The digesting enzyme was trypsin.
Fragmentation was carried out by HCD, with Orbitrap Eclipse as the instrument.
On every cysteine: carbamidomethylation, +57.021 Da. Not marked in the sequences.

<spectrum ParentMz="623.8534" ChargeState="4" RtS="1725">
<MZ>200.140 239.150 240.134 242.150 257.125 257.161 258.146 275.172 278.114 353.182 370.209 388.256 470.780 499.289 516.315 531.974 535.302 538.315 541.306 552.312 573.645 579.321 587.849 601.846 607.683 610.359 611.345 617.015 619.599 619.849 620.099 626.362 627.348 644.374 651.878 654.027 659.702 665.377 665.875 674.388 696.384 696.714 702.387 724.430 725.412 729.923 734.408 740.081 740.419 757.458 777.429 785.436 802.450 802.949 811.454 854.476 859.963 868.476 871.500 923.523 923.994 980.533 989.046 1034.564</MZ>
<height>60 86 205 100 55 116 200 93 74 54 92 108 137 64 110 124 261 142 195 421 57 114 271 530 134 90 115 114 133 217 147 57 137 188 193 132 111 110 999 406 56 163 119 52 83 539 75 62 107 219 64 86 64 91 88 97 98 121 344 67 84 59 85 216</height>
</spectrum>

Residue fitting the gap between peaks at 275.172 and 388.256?
Taking the difference yields 113.084, in agreement with leucine or isoleucine (L/I), residue mass 113.084.

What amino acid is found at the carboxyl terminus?
K, that is, lysine.

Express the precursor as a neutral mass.
Applying (m/z − 1.00728) × 4 yields 2491.384 Da.

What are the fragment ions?
internal-IQ 242.150, internal-QQ 257.125, y2-H2O+ 257.161, b4++ 258.146, y2+ 275.172, internal-YN 278.114, internal-LQQ 370.209, y3+ 388.256, b8++ 470.780, y4-NH3+ 499.289, y4+ 516.315, b13+++ 541.306, b9++ 552.312, b14+++ 579.321, b10++ 601.846, b5-H2O+ 610.359, b5-NH3+ 611.345, b15+++ 617.015, prec-NH3++++ 619.599, prec-NH3++++ iso1 619.849, prec-NH3++++ iso2 620.099, y5-NH3+ 627.348, y5+ 644.374, b16+++ 659.702, b11++ 665.875, b17+++ 702.387, b6-NH3+ 724.430, b12++ 729.923, b18+++ 740.081, b18+++ iso1 740.419, y6+ 757.458, b13-H2O++ 802.450, b13-NH3++ 802.949, b13++ 811.454, y7-NH3+ 854.476, b14-NH3++ 859.963, b14++ 868.476, y7+ 871.500, b8-NH3+ 923.523, b16-NH3++ 980.533, b16++ 989.046, y8+ 1034.564

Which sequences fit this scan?
AMRRLIQAYVQKYNLQQLQK [99%]

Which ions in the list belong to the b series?
b4, b8, b9, b10, b11, b12, b13, b14, b15, b16, b17 and b18.

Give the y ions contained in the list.
y2, y3, y4, y5, y6, y7 and y8.